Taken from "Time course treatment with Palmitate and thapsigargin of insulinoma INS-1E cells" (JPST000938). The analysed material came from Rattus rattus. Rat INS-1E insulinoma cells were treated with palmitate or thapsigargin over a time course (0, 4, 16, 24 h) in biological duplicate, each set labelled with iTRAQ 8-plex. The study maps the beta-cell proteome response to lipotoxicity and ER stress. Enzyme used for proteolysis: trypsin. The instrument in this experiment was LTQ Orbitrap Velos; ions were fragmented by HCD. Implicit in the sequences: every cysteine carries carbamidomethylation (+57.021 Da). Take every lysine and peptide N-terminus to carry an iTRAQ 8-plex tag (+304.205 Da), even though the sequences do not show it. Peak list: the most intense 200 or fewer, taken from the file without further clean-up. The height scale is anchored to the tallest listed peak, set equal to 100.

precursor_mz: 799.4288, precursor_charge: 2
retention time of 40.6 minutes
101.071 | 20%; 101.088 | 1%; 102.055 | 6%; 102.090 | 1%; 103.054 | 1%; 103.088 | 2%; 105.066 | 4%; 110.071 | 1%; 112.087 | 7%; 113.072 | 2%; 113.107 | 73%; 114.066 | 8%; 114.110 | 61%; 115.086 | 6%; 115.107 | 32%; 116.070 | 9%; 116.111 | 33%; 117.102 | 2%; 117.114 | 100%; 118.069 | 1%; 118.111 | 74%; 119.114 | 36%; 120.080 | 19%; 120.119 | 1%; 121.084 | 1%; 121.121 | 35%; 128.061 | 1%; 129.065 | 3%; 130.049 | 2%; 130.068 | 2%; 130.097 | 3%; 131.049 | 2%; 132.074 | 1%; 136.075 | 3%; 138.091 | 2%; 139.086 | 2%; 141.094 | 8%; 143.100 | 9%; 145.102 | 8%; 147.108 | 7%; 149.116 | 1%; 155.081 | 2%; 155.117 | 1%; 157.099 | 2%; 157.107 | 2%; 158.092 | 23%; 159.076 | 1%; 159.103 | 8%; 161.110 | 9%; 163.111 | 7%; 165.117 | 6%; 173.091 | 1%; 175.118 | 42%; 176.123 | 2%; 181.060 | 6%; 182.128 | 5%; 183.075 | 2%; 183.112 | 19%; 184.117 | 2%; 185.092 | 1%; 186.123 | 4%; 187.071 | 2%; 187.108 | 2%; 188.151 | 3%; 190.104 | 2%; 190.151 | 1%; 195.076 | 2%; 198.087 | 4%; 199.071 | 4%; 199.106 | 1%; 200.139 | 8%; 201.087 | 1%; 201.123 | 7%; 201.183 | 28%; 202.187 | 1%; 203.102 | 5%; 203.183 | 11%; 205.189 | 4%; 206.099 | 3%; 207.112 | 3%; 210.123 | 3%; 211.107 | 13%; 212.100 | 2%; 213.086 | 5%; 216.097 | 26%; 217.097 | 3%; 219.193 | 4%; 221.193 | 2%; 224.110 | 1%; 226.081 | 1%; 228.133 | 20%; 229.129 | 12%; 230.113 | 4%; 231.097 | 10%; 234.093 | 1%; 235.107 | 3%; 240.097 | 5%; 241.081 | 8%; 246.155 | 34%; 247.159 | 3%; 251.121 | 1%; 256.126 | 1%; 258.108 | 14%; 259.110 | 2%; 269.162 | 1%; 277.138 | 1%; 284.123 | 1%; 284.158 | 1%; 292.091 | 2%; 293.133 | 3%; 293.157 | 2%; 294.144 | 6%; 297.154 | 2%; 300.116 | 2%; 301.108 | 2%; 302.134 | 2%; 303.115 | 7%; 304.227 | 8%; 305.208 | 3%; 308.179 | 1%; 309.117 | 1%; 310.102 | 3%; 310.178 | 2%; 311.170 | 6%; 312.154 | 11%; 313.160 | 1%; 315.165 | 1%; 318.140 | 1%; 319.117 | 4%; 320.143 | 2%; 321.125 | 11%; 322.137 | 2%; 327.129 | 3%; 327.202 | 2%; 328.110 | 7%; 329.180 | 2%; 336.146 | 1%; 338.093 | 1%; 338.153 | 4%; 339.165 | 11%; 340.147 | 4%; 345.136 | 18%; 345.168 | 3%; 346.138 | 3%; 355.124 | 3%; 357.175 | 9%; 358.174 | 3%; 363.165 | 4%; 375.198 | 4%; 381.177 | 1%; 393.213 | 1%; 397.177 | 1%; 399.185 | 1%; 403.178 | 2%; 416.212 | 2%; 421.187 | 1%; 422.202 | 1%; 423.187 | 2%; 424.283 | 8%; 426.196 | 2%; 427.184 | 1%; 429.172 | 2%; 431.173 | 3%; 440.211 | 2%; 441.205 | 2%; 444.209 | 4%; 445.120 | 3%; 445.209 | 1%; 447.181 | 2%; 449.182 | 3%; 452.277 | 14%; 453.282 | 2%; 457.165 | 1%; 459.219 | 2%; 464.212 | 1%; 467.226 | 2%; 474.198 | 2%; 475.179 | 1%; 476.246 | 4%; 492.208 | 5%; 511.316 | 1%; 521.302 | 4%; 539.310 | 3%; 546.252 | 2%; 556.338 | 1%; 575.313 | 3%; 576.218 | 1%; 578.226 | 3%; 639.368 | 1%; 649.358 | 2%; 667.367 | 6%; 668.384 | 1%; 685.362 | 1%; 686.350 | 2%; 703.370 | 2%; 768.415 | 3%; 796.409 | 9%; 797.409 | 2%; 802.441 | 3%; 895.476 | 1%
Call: FSQEVQVTEAR, probability 99%
Modified residues: only the fixed ones
Precursor mass error: +1.0 ppm
Backbone bonds with an ion: 10 of 10
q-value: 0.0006
Neutral mass: 1596.843 Da
Order not fixed by the main ion series: none
Identified fragments: reporter ion 117.114, reporter ion 118.111, reporter ion 113.107, reporter ion 114.110, y1 175.118, reporter ion 119.114, reporter ion 121.121, y2 246.155, reporter ion 116.111, reporter ion 115.107, y1-NH3 158.092, Q immonium 101.071, int(SQE) 345.136, b1 452.277, y2-NH3 229.129, int(QEV-H2O) 339.165, b4 796.409, int(QEV) 357.175, a1 424.283, R-NH3 immonium 112.087, E immonium 102.055, int(QVT-H2O) 311.170, b3 667.367, b2-H2O 521.302, int(SQEV) 444.209, y3 375.198, y4 476.246, int(SQE) iso1 346.138, y7 802.441, y2 iso1 247.159, b2 539.310, int(SQE-H2O) 327.129, intact tag 305.208, a4 768.415, y3-NH3 358.174, y5 575.313, b3-H2O 649.358, int(QVT) 329.180, y4-NH3 459.219, b1 iso1 453.282, int(TEA) 302.134, y6-NH3 686.350, y1-H2O 157.107, b4 iso1 797.409, int(VQV) 327.202, y1 iso1 176.123, reporter ion 117.102, y6 703.370, a2 511.316, y7-NH3++ 393.213, a3 639.368, b5 895.476, reporter ion 120.119, int(SQEV) iso1 445.209, int(TEA-H2O) 284.123, y6-H2O 685.362